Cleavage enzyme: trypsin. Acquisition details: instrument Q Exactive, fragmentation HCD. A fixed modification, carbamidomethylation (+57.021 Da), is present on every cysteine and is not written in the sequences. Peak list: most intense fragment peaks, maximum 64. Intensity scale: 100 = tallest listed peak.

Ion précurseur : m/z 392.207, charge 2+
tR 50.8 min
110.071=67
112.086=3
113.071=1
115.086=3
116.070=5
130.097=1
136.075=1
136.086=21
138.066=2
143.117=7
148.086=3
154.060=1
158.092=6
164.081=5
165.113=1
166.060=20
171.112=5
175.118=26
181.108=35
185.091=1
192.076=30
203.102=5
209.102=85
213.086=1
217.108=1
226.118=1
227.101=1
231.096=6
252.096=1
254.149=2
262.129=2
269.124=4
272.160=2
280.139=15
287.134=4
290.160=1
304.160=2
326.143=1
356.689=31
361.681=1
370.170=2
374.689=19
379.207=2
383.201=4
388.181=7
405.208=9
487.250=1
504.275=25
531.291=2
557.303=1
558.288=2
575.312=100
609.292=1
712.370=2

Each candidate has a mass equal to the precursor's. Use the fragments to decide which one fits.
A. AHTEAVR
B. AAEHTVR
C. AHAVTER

Candidate C: AHAVTER. The number of matched b and y ions is 6 for A, 4 for B and 11 for C.

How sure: near certain, 99%
Explained peaks:
110.071: immonium H
112.086: immonium R-17
143.117: int AV-28
158.092: y1-17
171.112: int AV
175.118: y1
181.108: a2
203.102: int TE-28
209.102: b2
213.086: int TE-18
231.096: int TE
254.149: int AVT-18
262.129: b3-18
272.160: int AVT
280.139: b3
287.134: y2-17
304.160: y2
356.689: y6(2+)
379.207: b4
383.201: prec-18(2+)
388.181: y3-17
405.208: y3
487.250: y4-17
504.275: y4
557.303: y5-18
558.288: y5-17
575.312: y5
609.292: b6
712.370: y6